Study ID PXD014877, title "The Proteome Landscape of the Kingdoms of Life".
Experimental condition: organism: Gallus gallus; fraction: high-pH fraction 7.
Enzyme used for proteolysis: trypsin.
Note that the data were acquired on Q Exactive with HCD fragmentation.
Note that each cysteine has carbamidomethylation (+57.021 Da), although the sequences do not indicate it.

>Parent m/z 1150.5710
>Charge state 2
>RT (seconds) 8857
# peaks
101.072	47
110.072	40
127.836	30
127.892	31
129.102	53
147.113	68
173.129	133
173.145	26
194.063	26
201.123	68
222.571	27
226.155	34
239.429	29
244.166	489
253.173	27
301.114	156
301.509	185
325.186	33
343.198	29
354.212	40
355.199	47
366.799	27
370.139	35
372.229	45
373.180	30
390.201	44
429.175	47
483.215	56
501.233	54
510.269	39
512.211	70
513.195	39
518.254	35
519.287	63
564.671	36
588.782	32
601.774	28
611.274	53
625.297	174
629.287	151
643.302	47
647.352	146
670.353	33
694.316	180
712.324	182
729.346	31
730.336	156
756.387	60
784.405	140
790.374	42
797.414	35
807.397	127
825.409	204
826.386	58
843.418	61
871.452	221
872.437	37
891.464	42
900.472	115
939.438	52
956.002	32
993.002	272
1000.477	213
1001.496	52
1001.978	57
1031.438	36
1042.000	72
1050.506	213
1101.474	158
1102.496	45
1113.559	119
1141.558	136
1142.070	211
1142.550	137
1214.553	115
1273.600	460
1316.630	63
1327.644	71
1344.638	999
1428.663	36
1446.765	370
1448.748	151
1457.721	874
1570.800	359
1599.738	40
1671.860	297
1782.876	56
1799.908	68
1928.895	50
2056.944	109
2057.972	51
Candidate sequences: {"SIDGQQTIIACIESHQFQPK": 0.99}
Modified residues: only the fixed ones
Calculated mass: 2299.1267 Da
Precursor error: +0.3 ppm
Share of listed intensity explained: 71%
Cleavages seen: 17 of 19
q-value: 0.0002
Neutral mass: 2299.127 Da
Order not fixed by the main ion series: S1-I2, G4-Q5
Peak identities: 1344.638 [y11] | 1457.721 [y12] | 244.166 [y2] | 1273.600 [y10] | 1570.800 [y13] | 1671.860 [y14] | 993.002 [y17++] | 871.452 [y7] | 1050.506 [y18++] | 1000.477 [y8] | 1142.070 [prec-NH3++] | 825.409 [b8-H2O] | 712.324 [b7-H2O] | 301.114 [int(DGQ)] | 730.336 [b7] | 629.287 [b6] | 647.352 [y5] | 784.405 [y6] | 1141.558 [prec-H2O++] | 173.129 [a2] | 1113.559 [y9] | 900.472 [y15++] | 2056.944 [b18] | 1042.000 [y18-NH3++] | 201.123 [b2] | 147.113 [y1] | 1799.908 [y15] | 519.287 [y4] | 843.418 [b8] | 826.386 [b8-NH3] | 483.215 [b5-H2O] | 1782.876 [y15-NH3] | 501.233 [b5] | 129.102 [y1-H2O] | 611.274 [b6-H2O] | 1928.895 [b17] | 355.199 [y3-NH3] | 429.175 [int(DGQQ)] | 101.072 [immonium Q] | 372.229 [y3] | 891.464 [y15-H2O++] | 110.072 [immonium H] | 354.212 [y3-H2O] | 226.155 [y2-H2O] | 325.186 [int(QTI-H2O)] | 343.198 [int(QTI)]